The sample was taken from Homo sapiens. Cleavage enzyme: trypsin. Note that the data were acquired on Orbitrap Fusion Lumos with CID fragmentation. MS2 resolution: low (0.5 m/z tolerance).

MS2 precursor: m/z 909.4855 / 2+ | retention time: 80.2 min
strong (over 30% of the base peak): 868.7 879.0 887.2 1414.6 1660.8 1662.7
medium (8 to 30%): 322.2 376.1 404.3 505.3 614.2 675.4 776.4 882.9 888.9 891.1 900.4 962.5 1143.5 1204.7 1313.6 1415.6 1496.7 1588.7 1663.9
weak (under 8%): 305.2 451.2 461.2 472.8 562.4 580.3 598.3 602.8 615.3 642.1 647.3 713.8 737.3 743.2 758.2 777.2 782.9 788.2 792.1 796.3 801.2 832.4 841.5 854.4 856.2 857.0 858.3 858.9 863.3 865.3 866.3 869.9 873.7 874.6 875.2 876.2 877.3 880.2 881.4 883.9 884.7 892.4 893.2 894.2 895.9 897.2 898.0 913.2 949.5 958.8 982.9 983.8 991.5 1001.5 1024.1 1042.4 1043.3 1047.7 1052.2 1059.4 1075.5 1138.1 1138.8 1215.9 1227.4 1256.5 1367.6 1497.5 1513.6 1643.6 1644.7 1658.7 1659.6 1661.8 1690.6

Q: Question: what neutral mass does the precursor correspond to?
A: 1816.956 Da, obtained as 2 × (m/z − 1.00728).

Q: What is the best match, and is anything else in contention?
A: (tmtpro)-VTGLTEGLEYEFR - 99%

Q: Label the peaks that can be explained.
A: y12 1414.6, b11 1496.7, b1 404.3, b9 1204.7, y9 1143.5, y4 614.2, y11 1313.6, parent-H2O++ 900.4, y2 322.2, b4 675.4, y12 iso1 1415.6, b2 505.3, b5 776.4, b7 962.5, a1 376.1, b3 562.4, b8 1075.5, y8 1042.4, y2-NH3 305.2, y10 1256.5, a4 647.3, y3 451.2, b10 1367.6, y5 743.2, b11 iso1 1497.5, y8 iso1 1043.3, y4 iso1 615.3, b5 iso1 777.2

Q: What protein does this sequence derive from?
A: Titin (TTN, Q8WZ42), residues 21164 to 21176.